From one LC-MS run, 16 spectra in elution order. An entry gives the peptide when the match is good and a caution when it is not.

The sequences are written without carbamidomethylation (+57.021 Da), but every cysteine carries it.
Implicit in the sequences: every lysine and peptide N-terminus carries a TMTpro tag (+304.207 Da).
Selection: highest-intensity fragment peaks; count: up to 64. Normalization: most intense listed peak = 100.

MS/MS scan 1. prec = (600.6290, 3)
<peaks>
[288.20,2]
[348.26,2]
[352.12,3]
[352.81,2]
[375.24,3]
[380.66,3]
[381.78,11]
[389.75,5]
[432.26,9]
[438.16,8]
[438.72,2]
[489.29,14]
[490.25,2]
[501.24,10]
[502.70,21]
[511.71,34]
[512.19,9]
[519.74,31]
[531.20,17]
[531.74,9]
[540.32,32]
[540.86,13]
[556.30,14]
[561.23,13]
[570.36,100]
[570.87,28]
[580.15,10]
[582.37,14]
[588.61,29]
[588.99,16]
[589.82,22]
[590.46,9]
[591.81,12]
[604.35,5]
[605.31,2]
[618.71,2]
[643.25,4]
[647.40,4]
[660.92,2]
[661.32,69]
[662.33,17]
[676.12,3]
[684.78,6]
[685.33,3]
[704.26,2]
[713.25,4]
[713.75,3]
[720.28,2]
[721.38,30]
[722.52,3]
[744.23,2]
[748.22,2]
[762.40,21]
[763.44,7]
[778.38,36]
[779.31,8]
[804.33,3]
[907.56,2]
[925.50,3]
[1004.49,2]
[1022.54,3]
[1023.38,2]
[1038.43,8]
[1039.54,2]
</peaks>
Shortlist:
1. EGTEGPYTGN[Deamidated]GGSIR | 90%
2. EGTEGPYTGN[Deamidated]GGSLR | 5%
Leucine and isoleucine cannot be told apart here.
Protein match: 3-isopropylmalate dehydrogenase (leuB, A0A291QGM3)
Location: 132-146
Annotation for the leading candidate:
mz,ion
570.36,b(8)(2+)
661.32,y(7)
778.38,b(5)
511.71,y(10)(2+)
540.32,y(11)(2+)
519.74,b(7)(2+)
721.38,b(4)
762.40,y(8)
662.33,y(7) iso1
489.29,y(5)
561.23,b(8)-H2O(2+)
381.78,y(8)(2+)
531.74,y(11)-NH3(2+) or y(11)-H2O(2+)
432.26,y(4)
1038.43,b(7)
779.31,b(5) iso1
763.44,y(8) iso1
684.78,b(11)(2+)
604.35,y(6)
713.25,b(12)(2+)
1022.54,y(10)
722.52,b(4) iso1
375.24,y(3)
925.50,y(9)
1039.54,b(7) iso1
605.31,y(6) iso1
490.25,y(5) iso1
1004.49,y(10)-H2O
288.20,y(2)
1023.38,y(10) iso1

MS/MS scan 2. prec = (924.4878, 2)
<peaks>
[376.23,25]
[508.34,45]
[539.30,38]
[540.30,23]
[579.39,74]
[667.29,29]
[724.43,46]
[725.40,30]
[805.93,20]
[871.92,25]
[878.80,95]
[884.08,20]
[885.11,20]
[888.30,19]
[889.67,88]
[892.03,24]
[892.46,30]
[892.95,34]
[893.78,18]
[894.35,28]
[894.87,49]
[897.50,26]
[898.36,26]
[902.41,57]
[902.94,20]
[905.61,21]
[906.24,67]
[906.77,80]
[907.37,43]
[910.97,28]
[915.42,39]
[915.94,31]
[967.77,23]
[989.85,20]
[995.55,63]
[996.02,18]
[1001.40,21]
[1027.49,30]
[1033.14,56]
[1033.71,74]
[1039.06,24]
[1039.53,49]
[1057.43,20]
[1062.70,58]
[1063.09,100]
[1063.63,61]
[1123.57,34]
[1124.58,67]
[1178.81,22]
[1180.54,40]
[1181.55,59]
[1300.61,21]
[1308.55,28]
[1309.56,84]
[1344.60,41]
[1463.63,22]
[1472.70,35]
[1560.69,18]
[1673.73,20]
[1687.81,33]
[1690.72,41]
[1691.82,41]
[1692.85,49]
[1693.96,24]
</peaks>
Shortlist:
1. AQYGPPPGSAAEELR selected as M+1 | 30%
Annotation:
mz,ion
724.43,b(4)
1180.54,y(12)
1123.57,y(11)
667.29,b(3)
376.23,b(1)

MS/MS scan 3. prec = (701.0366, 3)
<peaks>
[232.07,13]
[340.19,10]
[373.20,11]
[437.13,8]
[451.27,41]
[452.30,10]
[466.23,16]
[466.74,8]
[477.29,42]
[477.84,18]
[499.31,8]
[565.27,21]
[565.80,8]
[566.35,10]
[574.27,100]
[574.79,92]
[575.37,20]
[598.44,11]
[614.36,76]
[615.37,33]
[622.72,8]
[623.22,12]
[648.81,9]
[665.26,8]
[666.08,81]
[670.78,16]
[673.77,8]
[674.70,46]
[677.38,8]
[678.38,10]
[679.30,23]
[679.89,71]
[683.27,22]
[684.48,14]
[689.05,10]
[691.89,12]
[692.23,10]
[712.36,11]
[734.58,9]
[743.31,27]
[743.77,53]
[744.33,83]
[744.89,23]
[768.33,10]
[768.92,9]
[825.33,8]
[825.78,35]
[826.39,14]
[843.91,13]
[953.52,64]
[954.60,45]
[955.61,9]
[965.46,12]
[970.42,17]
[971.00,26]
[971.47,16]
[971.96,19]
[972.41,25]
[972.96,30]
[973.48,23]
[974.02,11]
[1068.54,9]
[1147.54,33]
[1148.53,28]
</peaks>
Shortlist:
1. GHVM[Oxidation]ADTDPLEYK selected as M+1 | 99%
Protein match: Multifunctional 2-oxoglutarate metabolism enzyme (KY5_5413c, A0A291QFE9)
Location: 426-438
Annotation:
mz,ion
574.27,b(8)(2+)
744.33,b(11)(2+)
614.36,y(2)
953.52,y(5)
954.60,y(5) iso1
477.29,y(5)(2+)
451.27,y(1)
825.78,b(12)(2+)
615.37,y(2) iso1
1147.54,b(8)
1148.53,b(8) iso1
743.31,y(3)
679.30,b(10)(2+)
565.27,b(8)-H2O(2+)
466.23,b(6)(2+)
623.22,b(9)(2+)
373.20,b(4)(2+)
598.44,b(3)
452.30,y(1) iso1
678.38,y(9)(2+)
1068.54,y(6)
499.31,b(2)

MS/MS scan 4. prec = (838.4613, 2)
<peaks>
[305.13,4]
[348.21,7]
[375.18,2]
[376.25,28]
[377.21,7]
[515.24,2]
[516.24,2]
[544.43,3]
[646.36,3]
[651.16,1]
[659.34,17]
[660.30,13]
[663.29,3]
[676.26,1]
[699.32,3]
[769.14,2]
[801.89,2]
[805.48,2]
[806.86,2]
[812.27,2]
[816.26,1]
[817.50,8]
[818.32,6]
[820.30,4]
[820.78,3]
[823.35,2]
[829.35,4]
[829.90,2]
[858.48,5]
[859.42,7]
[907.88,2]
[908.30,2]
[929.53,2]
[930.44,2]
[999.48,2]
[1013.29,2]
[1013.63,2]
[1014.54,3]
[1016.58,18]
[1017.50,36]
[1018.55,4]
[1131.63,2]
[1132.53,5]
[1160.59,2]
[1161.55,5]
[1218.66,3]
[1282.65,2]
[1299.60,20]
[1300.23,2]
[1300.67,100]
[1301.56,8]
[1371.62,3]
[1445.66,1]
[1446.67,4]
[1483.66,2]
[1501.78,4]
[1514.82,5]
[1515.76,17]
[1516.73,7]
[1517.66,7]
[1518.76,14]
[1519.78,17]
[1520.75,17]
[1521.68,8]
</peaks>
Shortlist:
1. APADSAPVFGPSVR selected as M+1 | 99%
Protein match: fumarylacetoacetase (KY5_4722c, A0A291QD69)
Location: 195-208
Annotation:
mz,ion
376.25,b(1)
1299.60,y(13)
1016.58,y(10)
659.34,b(4)
817.50,b(6)
377.21,b(1) iso1
348.21,a(1)
818.32,b(6) iso1
858.48,y(8)
544.43,b(3)
1131.63,y(11)
516.24,a(3)
515.24,y(5)
929.53,y(9)
1013.63,b(8)
1160.59,b(9)

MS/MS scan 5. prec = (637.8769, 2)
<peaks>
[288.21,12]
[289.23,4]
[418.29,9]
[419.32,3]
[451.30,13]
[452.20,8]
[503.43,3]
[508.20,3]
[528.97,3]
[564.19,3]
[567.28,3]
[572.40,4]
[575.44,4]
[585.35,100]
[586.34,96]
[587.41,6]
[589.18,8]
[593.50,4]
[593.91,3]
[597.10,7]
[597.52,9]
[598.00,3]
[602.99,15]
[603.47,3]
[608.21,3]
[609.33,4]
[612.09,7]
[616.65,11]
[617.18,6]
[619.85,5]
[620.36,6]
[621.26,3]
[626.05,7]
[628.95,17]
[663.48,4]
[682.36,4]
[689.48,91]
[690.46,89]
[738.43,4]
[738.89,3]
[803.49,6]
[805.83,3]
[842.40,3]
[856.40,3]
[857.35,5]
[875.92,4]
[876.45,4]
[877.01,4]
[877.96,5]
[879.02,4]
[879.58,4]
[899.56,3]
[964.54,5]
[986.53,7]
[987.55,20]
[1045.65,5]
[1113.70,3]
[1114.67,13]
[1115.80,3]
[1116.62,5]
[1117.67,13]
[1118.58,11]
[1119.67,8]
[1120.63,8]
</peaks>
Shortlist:
1. LGVDPAELR selected as M+1 | 90%
Protein match: Xanthine dehydrogenase, molybdenum binding subunit (KY5_3098c, A0A291Q9C1)
Location: 384-392
Annotation:
mz,ion
585.35,y(5)
689.48,b(4)
288.21,y(2)
418.29,b(1)
986.53,b(7)
682.36,y(6)-H2O
856.40,y(8)
567.28,y(5)-H2O
419.32,b(1) iso1

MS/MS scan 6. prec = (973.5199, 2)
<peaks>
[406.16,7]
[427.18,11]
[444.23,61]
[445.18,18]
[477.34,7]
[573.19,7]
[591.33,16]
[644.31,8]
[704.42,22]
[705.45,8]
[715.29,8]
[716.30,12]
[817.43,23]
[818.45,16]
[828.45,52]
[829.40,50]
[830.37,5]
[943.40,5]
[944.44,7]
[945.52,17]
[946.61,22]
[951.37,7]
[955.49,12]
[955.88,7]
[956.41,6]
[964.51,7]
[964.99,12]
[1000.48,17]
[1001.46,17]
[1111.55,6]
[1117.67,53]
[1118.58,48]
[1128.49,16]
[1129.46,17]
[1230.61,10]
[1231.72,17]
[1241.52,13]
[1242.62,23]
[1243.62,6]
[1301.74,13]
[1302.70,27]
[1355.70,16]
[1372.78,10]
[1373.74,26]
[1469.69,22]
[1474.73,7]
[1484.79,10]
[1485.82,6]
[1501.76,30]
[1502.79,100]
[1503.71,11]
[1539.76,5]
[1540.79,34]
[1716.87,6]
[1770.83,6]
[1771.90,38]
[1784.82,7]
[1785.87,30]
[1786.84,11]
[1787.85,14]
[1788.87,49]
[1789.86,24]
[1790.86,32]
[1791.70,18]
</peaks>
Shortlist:
1. TANLLQGDLAAEPGDR selected as M+1 | 75%
2. TANLLQ[Deamidated]GDLAAEPGDR | 20%
Deamidation and a 13C precursor both add about 1 Da.
Protein match: AMP-dependent synthetase/ligase domain-containing protein (KY5_3206, A0A291Q9W1)
Location: 50-65
Annotation for the leading candidate:
mz,ion
444.23,y(4)
1117.67,b(8)
828.45,y(8)
1501.76,b(12)
817.43,b(5)
704.42,b(4)
445.18,y(4) iso1
945.52,b(6)
1000.48,y(10)
1128.49,y(11)
1355.70,b(11)-NH3
818.45,b(5) iso1
591.33,b(3)
1301.74,b(10)
1241.52,y(12)
964.99,p-NH3(2+)
427.18,y(4)-NH3
1372.78,b(11)
1230.61,b(9)
1484.79,b(12)-NH3
705.45,b(4) iso1
644.31,y(6)
715.29,y(7)
406.16,b(1)
573.19,y(5)
477.34,b(2)
1770.83,b(15)
1111.55,y(11)-NH3
1485.82,b(12)-NH3 iso1
1539.76,y(15)
943.40,y(9)

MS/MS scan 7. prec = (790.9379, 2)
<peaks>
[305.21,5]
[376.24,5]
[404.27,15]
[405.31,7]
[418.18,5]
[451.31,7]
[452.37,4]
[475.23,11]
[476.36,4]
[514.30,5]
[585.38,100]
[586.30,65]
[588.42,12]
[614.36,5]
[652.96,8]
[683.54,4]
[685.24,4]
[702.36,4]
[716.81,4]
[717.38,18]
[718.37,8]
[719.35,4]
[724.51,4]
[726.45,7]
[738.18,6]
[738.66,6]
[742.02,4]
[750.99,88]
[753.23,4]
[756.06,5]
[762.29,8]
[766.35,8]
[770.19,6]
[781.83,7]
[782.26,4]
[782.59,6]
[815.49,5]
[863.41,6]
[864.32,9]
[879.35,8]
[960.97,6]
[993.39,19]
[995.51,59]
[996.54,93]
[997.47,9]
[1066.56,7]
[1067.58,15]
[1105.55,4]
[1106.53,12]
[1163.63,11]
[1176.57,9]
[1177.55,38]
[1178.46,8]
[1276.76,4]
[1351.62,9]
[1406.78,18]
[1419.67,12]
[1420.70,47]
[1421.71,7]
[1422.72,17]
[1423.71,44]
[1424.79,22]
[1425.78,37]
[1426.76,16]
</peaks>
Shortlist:
1. VALEYDAPIER selected as M+1 | 99%
Protein match: ATP-grasp domain-containing protein (KY5_4565, A0A291QDP5)
Location: 317-327
Annotation:
mz,ion
585.38,y(5)
995.51,b(6)
717.38,b(4)
404.27,b(1)
588.42,b(3)
475.23,b(2)
1163.63,b(8)
1176.57,y(10)
718.37,b(4) iso1
1066.56,b(7)
863.41,y(7)
376.24,a(1)
514.30,y(4)
476.36,b(2) iso1
1276.76,b(9)
1105.55,y(9)

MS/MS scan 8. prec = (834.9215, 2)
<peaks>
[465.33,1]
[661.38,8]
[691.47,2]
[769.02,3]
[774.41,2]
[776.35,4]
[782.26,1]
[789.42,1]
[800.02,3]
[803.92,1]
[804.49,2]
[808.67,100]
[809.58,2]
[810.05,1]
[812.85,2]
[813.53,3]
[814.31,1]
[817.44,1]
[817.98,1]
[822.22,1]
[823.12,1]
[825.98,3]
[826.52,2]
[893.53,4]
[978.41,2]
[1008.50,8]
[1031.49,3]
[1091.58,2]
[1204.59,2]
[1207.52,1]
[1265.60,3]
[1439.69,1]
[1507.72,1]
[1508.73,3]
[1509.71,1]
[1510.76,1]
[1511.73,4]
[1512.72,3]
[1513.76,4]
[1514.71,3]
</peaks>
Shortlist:
1. CLLSDDAGATWR | 85%
Protein match: exo-alpha-sialidase (KY5_2262c, A0A291Q664)
Location: 190-201
Termini: one end was not made by the enzyme
Annotation:
mz,ion
1008.50,b(6)
661.38,y(6)
776.35,y(7)
893.53,b(5)
825.98,p-H2O(2+)
691.47,b(3)

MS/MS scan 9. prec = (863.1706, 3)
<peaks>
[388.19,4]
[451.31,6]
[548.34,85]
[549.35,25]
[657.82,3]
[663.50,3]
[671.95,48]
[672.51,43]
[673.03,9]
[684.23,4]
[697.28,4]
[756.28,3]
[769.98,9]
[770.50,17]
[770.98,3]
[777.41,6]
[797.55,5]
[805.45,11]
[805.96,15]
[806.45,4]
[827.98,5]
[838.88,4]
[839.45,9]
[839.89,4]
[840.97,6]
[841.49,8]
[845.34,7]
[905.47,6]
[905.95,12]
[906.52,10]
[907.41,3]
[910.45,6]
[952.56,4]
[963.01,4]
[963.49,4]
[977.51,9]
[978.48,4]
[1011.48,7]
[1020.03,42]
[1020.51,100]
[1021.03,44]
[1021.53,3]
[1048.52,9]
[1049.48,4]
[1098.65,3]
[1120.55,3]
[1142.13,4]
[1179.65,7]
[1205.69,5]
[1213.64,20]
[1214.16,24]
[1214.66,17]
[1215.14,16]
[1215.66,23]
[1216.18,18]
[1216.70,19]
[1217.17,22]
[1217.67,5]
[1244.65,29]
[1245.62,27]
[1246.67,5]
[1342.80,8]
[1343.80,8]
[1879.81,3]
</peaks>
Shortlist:
1. SYELLKPVAAENDPK selected as M+1 | 99%
Protein match: Ferrous iron transport periplasmic protein EfeO, contains peptidase-M75 domain and (Frequently) cupredoxin-like domain (KY5_2273, A0A291Q6D4)
Location: 312-326
Annotation:
mz,ion
1020.51,b(13)(2+)
548.34,y(2)
671.95,b(6)(2+)
1244.65,y(9)
1245.62,y(9) iso1
549.35,y(2) iso1
805.96,b(9)(2+)
905.95,b(11)(2+)
906.52,y(5)
977.51,y(6)
1048.52,y(7)
769.98,b(8)(2+)
839.45,y(10)(2+)
841.49,b(10)(2+)
1342.80,b(6)
910.45,b(5)
451.31,y(1)
777.41,y(4)
797.55,b(4)
963.01,b(12)(2+)
952.56,y(12)(2+)
1049.48,y(7) iso1
684.23,b(3)
978.48,y(6) iso1
663.50,y(3)
907.41,y(5) iso1

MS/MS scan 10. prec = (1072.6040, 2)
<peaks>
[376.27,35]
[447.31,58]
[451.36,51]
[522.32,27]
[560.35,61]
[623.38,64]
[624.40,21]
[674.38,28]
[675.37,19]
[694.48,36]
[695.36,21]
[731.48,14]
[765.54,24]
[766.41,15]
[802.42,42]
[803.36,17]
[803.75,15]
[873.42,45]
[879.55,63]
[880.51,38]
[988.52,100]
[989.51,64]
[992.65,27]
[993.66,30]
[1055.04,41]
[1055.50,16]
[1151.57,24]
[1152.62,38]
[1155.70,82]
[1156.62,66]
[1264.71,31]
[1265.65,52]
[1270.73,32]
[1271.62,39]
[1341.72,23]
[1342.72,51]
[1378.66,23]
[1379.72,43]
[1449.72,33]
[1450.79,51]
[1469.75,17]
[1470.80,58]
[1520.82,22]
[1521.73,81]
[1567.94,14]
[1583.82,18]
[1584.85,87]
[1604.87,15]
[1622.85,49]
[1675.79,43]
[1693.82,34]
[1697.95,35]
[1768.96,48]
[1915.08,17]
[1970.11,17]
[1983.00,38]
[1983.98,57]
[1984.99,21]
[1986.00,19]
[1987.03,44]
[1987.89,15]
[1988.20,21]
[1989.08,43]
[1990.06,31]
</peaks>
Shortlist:
1. AAINGAADYLNAATAK selected as M+1 | 95%
Protein match: triacylglycerol lipase (KY5_1594c, A0A291Q4U8)
Location: 198-213
Annotation:
mz,ion
988.52,b(8)
1155.70,y(8)
1156.62,y(8) iso1
623.38,y(3)
989.51,b(8) iso1
879.55,y(6)
560.35,b(3)
447.31,b(2)
451.36,y(1)
873.42,b(7)
802.42,b(6)
880.51,y(6) iso1
694.48,y(4)
376.27,b(1)
1449.72,b(12)
1270.73,y(9)
1264.71,b(10)
674.38,b(4)
992.65,y(7)
522.32,y(2)
1151.57,b(9)
765.54,y(5)
1341.72,y(10)
1378.66,b(11)
1520.82,b(13)
624.40,y(3) iso1
695.36,y(4) iso1
1583.82,y(13)
1469.75,y(12)
803.36,b(6) iso1
1604.87,b(14)-NH3
766.41,y(5) iso1
731.48,b(5)

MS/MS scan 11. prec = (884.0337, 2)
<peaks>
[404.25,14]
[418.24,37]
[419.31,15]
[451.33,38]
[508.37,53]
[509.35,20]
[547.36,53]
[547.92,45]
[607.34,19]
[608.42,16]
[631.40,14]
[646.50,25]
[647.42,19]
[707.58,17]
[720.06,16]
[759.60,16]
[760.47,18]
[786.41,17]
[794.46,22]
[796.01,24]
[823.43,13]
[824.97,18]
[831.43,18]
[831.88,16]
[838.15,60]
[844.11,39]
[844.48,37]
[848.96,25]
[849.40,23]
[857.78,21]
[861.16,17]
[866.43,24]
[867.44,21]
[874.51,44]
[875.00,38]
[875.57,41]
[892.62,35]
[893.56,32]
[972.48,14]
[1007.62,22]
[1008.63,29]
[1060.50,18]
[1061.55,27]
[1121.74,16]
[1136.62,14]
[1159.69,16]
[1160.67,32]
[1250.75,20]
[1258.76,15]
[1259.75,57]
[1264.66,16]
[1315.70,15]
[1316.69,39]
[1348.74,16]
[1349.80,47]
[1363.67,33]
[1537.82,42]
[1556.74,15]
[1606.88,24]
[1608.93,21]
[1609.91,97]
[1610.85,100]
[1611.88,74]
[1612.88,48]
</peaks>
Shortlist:
1. IVEIDGEVVGK selected as M+1 | 98%
Protein match: Uncharacterized protein (KY5_7802, A0A291QLV5)
Location: 28-38
Annotation:
mz,ion
508.37,y(2)
875.00,p-H2O(2+)
451.33,y(1)
418.24,b(1) or y(5)(2+)
892.62,y(6)
646.50,b(3)
1007.62,y(7)
509.35,y(2) iso1
607.34,y(3)
1060.50,b(7)
1159.69,b(8)
1348.74,y(10)
759.60,b(4)
1315.70,b(10)
1258.76,b(9)

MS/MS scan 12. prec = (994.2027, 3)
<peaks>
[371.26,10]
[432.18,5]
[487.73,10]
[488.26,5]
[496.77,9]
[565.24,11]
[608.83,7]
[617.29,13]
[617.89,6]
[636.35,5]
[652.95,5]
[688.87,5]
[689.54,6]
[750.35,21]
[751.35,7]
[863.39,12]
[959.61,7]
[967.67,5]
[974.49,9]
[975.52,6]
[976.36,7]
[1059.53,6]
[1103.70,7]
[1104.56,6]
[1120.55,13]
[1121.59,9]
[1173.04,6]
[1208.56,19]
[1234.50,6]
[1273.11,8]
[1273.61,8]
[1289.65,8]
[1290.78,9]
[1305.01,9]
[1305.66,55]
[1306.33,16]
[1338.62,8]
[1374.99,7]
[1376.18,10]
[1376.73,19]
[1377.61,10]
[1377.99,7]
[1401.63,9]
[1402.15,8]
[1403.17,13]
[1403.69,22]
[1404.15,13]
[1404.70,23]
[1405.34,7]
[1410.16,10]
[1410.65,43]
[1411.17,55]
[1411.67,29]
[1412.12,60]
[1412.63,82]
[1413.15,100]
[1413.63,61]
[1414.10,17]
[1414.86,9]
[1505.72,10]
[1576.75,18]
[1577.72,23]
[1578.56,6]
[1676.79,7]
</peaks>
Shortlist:
1. MEANLEQLAVAESWENGKPVR selected as M+1 | 75%
2. MEANLEQLAVAESWEN[Deamidated]GKPVR | 15%
Deamidation and a 13C precursor both add about 1 Da.
Protein match: Aldehyde dehydrogenase (KY5_0560, A0A291Q245)
Location: 92-112
Annotation for the leading candidate:
mz,ion
1305.66,b(18)(2+)
1403.69,b(10)
750.35,b(4)
1376.73,y(9)
1208.56,y(19)(2+)
1576.75,y(11)
1403.17,b(20)(2+)
617.29,b(8)(2+)
1120.55,b(7)
863.39,b(5)
565.24,b(2)
1505.72,y(10)
1377.61,y(9) iso1
371.26,y(3)
487.73,y(6)(2+)
1121.59,b(7) iso1
974.49,y(6) or b(6)-H2O
496.77,b(6)(2+) or y(10)-H2O(3+)
1289.65,y(8)
1273.11,y(20)(2+)
751.35,b(4) iso1
1103.70,y(7)
1059.53,y(16)(2+)
636.35,b(3)
432.18,b(5)(2+)
688.87,y(9)(2+)

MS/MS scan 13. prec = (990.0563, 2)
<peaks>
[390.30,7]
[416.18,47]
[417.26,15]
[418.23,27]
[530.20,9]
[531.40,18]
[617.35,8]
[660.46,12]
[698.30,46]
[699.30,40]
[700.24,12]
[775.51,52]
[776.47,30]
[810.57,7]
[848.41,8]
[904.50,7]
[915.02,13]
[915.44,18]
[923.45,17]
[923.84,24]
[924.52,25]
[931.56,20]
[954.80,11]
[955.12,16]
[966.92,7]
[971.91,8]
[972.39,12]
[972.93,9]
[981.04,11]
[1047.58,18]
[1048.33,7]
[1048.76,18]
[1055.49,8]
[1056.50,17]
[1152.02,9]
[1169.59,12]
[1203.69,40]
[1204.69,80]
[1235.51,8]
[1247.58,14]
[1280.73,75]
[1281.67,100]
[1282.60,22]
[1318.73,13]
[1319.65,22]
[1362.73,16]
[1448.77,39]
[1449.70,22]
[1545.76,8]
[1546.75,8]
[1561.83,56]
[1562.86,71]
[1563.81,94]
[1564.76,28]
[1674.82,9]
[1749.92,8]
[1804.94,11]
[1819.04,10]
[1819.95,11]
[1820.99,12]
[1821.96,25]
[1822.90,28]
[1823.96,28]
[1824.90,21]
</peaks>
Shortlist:
1. LLEDGVSLTELSIER selected as M+1 | 98%
Protein match: Transcriptional regulator, TetR family (KY5_2252c, A0A291Q654)
Location: 52-66
Annotation:
mz,ion
1561.83,b(12)
775.51,b(4)
1203.69,y(11)
776.47,b(4) iso1
418.23,b(1)
931.56,b(6)
531.40,b(2)
1047.58,y(9)
417.26,y(3)
1318.73,y(12)
660.46,b(3)
1674.82,b(13)
617.35,y(5)
390.30,a(1)

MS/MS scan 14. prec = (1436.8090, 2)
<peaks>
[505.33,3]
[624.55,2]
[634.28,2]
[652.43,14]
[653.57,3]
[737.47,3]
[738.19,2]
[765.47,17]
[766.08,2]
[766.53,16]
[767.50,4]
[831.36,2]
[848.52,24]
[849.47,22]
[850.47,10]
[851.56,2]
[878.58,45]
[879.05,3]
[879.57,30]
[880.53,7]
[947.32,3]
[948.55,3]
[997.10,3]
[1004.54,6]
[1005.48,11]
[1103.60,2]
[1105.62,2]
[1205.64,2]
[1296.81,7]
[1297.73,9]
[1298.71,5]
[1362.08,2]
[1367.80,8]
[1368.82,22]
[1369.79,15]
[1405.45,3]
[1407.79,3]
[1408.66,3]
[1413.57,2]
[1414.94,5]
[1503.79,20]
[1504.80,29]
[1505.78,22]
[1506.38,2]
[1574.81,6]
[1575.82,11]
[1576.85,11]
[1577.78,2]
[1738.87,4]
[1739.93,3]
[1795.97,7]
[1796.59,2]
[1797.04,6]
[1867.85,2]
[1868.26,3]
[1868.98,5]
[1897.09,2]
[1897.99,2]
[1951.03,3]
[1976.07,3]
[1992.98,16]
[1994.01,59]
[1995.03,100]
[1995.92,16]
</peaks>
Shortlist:
1. ISFLLPTGYAPTTTVGVPVQ[Deamidated]TFTR selected as M+1 | 85%
2. ISFLLPTGYAPTTTVGVPVQTFTR selected as M+2 | 5%
Deamidation and a 13C precursor both add about 1 Da.
Protein match: FAD-binding domain-containing protein (KY5_0682c, A0A291Q1T5)
Location: 100-123
Annotation for the leading candidate:
mz,ion
1994.01,y(19)
878.58,b(5)
1504.80,y(14)
1505.78,y(14) iso1
849.47,y(7)
765.47,b(4)
652.43,b(3)
1005.48,y(9)
1576.85,y(15) iso1
1575.82,y(15)
850.47,y(7) iso1
1367.80,b(10)
1296.81,b(9)
1795.97,y(17)
1738.87,y(16)
1407.79,y(13)
1976.07,y(19)-H2O
948.55,y(8)
1739.93,y(16) iso1
737.47,a(4)
505.33,b(2)
1408.66,y(13) iso1
653.57,b(3) iso1
624.55,a(3)
634.28,b(3)-H2O
1897.09,y(18)
831.36,y(7)-H2O
1105.62,a(8)
1205.64,y(11)
1897.99,y(18) iso1

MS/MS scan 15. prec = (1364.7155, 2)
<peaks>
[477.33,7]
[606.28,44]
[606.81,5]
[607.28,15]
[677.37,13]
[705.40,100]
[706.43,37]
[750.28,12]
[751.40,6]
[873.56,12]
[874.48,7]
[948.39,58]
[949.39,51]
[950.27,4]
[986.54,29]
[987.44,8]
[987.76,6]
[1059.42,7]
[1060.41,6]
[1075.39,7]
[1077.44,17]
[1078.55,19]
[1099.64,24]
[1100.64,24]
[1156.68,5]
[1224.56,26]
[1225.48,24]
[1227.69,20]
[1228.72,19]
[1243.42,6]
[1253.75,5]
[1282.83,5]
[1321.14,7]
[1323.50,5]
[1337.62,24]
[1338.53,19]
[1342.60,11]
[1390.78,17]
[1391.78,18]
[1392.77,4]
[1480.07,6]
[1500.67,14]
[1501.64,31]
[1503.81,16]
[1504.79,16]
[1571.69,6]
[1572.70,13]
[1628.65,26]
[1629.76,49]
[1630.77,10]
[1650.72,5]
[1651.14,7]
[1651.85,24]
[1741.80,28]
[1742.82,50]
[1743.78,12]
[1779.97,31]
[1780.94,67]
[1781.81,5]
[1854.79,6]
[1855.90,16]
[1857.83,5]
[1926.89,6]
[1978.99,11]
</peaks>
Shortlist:
1. ATEVPAILGAYLFEPTPYADER selected as M+1 | 99%
Protein match: dTDP-4-dehydrorhamnose 3,5-epimerase (KY5_0148c, A0A291Q0Z2)
Location: 3-24
Annotation:
mz,ion
705.40,b(4)
948.39,y(8)
606.28,b(3)
706.43,b(4) iso1
1779.97,b(14)
986.54,b(7)
1741.80,y(15)
1224.56,y(10)
1628.65,y(14)
1337.62,y(11)
1099.64,b(8)
1225.48,y(10) iso1
1227.69,b(10)
1338.53,y(11) iso1
1228.72,b(10) iso1
1391.78,b(11) iso1
1077.44,y(9)
1390.78,b(11)
1504.79,b(12) iso1
1503.81,b(12)
1500.67,y(12)
677.37,a(4)
873.56,b(6)
750.28,y(6)
987.44,b(7) iso1
1059.42,y(9)-H2O
477.33,b(2)
874.48,b(6) iso1
1571.69,y(13)
1854.79,y(16)
751.40,y(6) iso1
1156.68,b(9)

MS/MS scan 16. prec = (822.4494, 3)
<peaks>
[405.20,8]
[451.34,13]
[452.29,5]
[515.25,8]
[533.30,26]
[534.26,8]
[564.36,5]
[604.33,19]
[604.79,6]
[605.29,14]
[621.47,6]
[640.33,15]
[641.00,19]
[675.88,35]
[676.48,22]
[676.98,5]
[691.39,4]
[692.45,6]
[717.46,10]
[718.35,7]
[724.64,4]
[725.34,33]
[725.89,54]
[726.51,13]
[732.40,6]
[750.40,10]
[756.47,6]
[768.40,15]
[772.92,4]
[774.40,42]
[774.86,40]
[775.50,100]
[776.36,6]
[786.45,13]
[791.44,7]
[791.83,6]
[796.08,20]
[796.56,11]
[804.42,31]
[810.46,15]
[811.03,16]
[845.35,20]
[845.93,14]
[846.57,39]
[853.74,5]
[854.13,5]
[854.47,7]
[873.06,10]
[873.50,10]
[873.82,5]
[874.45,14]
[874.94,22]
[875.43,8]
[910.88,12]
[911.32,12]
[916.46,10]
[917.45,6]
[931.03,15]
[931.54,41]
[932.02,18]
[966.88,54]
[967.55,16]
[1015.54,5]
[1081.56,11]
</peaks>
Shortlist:
1. ADADFATVLAAVVAAGIAQTER selected as M+1 | 90%
Protein match: Putative secreted protein (KY5_5066, A0A291QF27)
Location: 162-183
Annotation:
mz,ion
725.89,b(12)(2+)
966.88,b(18)(2+)
774.40,y(7)
774.86,b(13)(2+)
675.88,b(11)(2+)
533.30,y(4)
845.35,y(8)
604.33,y(5)
810.46,b(14)(2+)
931.03,b(17)(2+)
874.45,b(16)(2+)
845.93,b(15)(2+)
1081.56,b(20)(2+)
717.46,y(6)
916.46,y(9)
534.26,y(4) iso1
405.20,y(3)
515.25,y(4)-H2O
917.45,y(9) iso1
756.47,y(7)-H2O
1015.54,y(10)

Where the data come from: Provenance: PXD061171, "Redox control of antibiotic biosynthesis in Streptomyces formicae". Sampled organism(s): Streptomyces formicae. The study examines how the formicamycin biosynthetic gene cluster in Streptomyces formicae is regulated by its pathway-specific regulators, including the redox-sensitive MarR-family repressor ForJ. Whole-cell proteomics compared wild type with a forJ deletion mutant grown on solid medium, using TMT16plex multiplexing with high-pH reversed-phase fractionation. Sample conditions: material: whole-cell biomass; medium: SFM agar; time: 5 days growth. The protein sample was treated with trypsin for digestion. Tandem mass spectra were obtained on Orbitrap Eclipse by means of CID fragmentation. MS2 resolution: low (0.5 m/z tolerance).